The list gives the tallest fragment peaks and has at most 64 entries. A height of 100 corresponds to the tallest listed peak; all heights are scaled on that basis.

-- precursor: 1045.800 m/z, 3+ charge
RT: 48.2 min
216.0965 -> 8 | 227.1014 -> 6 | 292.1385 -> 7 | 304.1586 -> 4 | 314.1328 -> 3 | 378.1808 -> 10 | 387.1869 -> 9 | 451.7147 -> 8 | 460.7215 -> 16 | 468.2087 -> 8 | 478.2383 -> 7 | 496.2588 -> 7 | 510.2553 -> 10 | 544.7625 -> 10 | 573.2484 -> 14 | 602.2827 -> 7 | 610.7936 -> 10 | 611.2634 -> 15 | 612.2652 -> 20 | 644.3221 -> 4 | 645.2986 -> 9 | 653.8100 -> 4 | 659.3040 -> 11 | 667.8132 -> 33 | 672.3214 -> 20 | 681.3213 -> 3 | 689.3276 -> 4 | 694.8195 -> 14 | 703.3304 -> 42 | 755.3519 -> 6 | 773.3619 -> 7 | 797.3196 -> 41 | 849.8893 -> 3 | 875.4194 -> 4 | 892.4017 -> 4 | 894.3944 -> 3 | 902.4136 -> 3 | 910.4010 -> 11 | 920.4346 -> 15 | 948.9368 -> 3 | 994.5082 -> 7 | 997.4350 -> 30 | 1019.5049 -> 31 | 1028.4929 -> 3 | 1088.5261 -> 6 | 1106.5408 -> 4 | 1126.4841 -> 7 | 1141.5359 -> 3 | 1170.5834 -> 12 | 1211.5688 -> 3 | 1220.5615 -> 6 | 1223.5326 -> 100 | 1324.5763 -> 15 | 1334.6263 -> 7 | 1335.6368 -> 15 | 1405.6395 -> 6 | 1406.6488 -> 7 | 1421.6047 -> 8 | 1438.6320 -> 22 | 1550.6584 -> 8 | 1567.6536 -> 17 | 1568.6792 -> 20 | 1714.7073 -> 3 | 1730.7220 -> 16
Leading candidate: (cam)-HPGSHVTFVSNNAYENTPESLGEC(cam)FER
Certainty: 0.50
Could also be: H(cam)PGSHVTFVSNNAYENTPESLGEC(cam)FER, probability 0.20
Localization is not certain.
Precursor neutral mass: 3134.378 Da
Explained peaks (first sequence): y10 = 1223.5326; b13^2+ = 703.3304; y6 = 797.3196; b12^2+ = 667.8132; b9 = 1019.5049; y8 = 997.4350; y12 = 1438.6320; y10^2+ = 612.2652; b6 = 672.3214; y13 = 1567.6536; y14 = 1730.7220; b8^2+ = 460.7215; y4 = 611.2634; y11 = 1324.5763; b8 = 920.4346; b13-17^2+ = 694.8195; b5 = 573.2484; y7 = 910.4010; b12-17^2+ = 659.3040; b10-18^2+ = 544.7625; b7-18^2+ = 378.1808; b11^2+ = 610.7936; b9^2+ = 510.2553; b7^2+ = 387.1869; internal NT = 216.0965; y12-17 = 1421.6047; b8-18^2+ = 451.7147; y13-17 = 1550.6584; y9 = 1126.4841; b2 = 292.1385; b7 = 773.3619; internal PGSHV = 478.2383; b12 = 1334.6263; b11-17^2+ = 602.2827; b13 13C = 1406.6488; b7-18 = 755.3519; b13 = 1405.6395; internal PE = 227.1014; b10-18 = 1088.5261; b11 = 1220.5615; a6 = 644.3221; b10 = 1106.5408; y7-18 = 892.4017; y2 = 304.1586; b8-18 = 902.4136; internal PES = 314.1328

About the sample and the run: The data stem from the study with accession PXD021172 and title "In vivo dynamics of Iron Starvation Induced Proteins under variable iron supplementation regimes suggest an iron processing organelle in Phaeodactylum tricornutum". The analysed material came from Phaeodactylum tricornutum. Experimental condition: material: cells. The peptides come from proteins digested with trypsin. Instrument: Q Exactive Plus.